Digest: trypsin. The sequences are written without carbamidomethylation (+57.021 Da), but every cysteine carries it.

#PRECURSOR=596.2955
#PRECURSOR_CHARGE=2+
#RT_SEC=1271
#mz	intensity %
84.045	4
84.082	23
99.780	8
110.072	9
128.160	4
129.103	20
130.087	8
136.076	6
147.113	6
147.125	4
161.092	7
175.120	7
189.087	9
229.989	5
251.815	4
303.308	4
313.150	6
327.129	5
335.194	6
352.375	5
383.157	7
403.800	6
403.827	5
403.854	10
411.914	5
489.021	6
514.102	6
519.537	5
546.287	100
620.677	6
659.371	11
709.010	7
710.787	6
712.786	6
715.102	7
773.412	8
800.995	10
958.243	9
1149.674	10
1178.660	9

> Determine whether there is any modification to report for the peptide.
No, none to report.

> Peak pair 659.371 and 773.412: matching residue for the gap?
Peak-to-peak difference 114.041; matches asparagine (N), residue mass 114.043.

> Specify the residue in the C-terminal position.
Lysine (K).

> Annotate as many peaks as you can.
y1 +K	147.113
y3 +TS	335.194
y5 +PN	546.287
y6 +I	659.371
y7 +N	773.412
b2 +TS	189.087
y1-H2O	129.103
y1-NH3	130.087
a2	161.092
int PNT	313.150
E-H2O immonium	84.045
K-NH3 immonium	84.082

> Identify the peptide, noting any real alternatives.
  TSTENIPNTSK: near certain

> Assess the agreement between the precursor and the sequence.
The calculated m/z is 596.2962, so the error is -1.2 ppm.

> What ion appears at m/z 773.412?
m/z 773.412 = y7; the last 7 residues (NIPNTSK), charge 1+.

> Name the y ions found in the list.
y1, y3, y5, y6 and y7.